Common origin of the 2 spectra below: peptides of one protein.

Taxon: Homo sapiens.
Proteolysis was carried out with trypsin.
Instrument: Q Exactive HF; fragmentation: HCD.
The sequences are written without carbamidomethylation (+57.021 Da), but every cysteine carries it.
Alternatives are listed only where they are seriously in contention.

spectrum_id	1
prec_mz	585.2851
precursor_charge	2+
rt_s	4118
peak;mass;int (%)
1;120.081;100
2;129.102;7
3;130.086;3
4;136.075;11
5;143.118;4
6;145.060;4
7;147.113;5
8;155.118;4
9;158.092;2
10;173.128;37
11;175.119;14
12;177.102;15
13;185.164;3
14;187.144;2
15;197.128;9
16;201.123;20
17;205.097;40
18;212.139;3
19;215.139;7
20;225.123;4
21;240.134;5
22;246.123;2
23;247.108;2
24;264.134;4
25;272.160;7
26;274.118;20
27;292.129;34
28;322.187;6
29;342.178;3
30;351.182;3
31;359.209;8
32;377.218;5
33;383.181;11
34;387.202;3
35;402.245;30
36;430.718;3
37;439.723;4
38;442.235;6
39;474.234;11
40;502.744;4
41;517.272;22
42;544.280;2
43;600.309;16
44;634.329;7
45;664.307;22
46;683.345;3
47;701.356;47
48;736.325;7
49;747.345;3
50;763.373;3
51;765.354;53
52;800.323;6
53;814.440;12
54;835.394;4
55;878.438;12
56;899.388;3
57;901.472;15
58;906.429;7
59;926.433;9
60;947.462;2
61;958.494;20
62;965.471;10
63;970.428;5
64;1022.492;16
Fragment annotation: 175.119 -> y(1); 402.245 -> y(4); 517.272 -> y(5); 664.307 -> y(6); 765.354 -> y(7); 383.181 -> y(7)(2+); 878.438 -> y(8); 439.723 -> y(8)(2+); 965.471 -> y(9); 1022.492 -> y(10); 205.097 -> b(2); 292.129 -> b(3); 158.092 -> y(1)-NH3; 600.309 -> y(6)-CH4SO; 701.356 -> y(7)-CH4SO; 747.345 -> y(7)-H2O; 351.182 -> y(7)-CH4SO(2+); 814.440 -> y(8)-CH4SO; 430.718 -> y(8)-H2O(2+); 901.472 -> y(9)-CH4SO; 947.462 -> y(9)-H2O; 474.234 -> y(9)-H2O(2+); 958.494 -> y(10)-CH4SO; 502.744 -> y(10)-H2O(2+); 274.118 -> b(3)-H2O; 387.202 -> b(4)-H2O; 177.102 -> a(2); 264.134 -> a(3); 145.060 -> GS internal; 173.128 -> SL-CO internal; 187.144 -> LT-CO internal; 197.128 -> LT-H2O internal; 201.123 -> SL internal; 215.139 -> LT internal; 120.081 -> imm(F)
Possible peptides:
  FGSLTM[+15.9949]DGGLR [99%]

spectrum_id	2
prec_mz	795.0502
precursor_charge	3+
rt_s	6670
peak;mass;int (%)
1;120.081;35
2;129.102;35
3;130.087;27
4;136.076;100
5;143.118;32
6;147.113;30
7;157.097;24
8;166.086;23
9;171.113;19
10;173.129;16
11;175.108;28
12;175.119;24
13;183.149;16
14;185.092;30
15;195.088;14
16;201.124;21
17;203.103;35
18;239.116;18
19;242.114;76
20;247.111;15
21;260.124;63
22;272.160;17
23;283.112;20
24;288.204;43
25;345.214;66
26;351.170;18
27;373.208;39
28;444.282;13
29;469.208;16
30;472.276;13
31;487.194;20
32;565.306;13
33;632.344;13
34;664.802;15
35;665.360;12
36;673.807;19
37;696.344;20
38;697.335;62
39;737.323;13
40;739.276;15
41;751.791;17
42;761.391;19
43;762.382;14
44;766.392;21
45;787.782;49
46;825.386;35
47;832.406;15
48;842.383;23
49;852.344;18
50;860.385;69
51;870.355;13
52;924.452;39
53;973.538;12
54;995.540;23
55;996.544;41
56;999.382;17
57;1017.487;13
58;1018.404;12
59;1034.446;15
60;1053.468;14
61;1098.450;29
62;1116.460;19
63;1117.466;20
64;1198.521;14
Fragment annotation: 147.113 -> y(1); 351.170 -> y(3); 565.306 -> y(5); 696.344 -> y(6); 825.386 -> y(7); 924.452 -> y(8); 762.382 -> y(14)(2+); 239.116 -> b(2); 487.194 -> b(4); 697.335 -> b(6); 673.807 -> b(12)(2+); 129.102 -> y(1)-H2O; 130.087 -> y(1)-NH3; 632.344 -> y(6)-CH4SO; 761.391 -> y(7)-CH4SO; 973.538 -> y(9)-CH4SO; 842.383 -> b(7)-H2O; 664.802 -> b(12)-H2O(2+); 272.160 -> TLG internal; 136.076 -> imm(Y)
Possible peptides:
  HTM[+15.9949]TPIYPSSNTLVEMTLGM[+15.9949]K [99%]

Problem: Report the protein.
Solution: Serine/threonine-protein kinase TBK1 (TBK1, Q9UHD2).

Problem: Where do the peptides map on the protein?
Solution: HTMTPIYPSSNTLVEMTLGMK (671-691), FGSLTMDGGLR (714-724).

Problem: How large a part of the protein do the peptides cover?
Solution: Covered residues: 32/729 (4%).